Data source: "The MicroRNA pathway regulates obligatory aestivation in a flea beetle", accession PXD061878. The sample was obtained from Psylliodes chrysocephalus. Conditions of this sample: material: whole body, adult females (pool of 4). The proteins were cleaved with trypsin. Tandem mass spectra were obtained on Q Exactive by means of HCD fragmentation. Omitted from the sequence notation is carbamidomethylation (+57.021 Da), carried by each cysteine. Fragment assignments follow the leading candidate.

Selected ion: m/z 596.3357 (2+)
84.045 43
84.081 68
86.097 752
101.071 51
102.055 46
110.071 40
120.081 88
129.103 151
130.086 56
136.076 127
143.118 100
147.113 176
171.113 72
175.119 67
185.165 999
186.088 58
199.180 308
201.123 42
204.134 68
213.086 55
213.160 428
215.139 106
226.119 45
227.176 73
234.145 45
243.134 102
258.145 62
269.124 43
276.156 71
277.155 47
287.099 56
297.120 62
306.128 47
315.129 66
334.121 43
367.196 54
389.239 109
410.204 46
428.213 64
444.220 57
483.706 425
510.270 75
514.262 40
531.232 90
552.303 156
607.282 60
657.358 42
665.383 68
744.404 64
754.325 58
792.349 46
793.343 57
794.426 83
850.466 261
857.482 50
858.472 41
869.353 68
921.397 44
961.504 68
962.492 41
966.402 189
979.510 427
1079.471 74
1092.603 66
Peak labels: y1 at 147.113, y2 at 276.156, y3 at 389.239, y4 at 552.303, y5 at 665.383, y7 at 850.466, y8 at 979.510, y9 at 1092.603, b2 at 213.160, y1-H2O at 129.103, y1-NH3 at 130.086, y2-H2O at 258.145, y8-H2O at 961.504, a2 at 185.165, GQ internal at 186.088, LE-CO internal at 215.139, LE internal at 243.134, IY internal at 277.155, EGQ-H2O internal at 297.120, EGQ internal at 315.129, LEGQ internal at 428.213, E-H2O immonium at 84.045, K-NH3 immonium at 84.081, L/I immonium at 86.097, Q immonium at 101.071, E immonium at 102.055, Y immonium at 136.076
Candidate: VLEGQIYLEK
Confidence: 99%
Modifications: none
Chemical formula: C55H90N12O17
Precursor mass error: +1.8 ppm
Explained intensity: 62%
Cleavages seen: 8 of 9
From protein: 26S proteasome non-ATPase regulatory subunit 13 (PSYICH_LOCUS3380, A0A9P0GA17)
Organism: Psylliodes chrysocephalus
Residues the ladder does not order: G4-Q5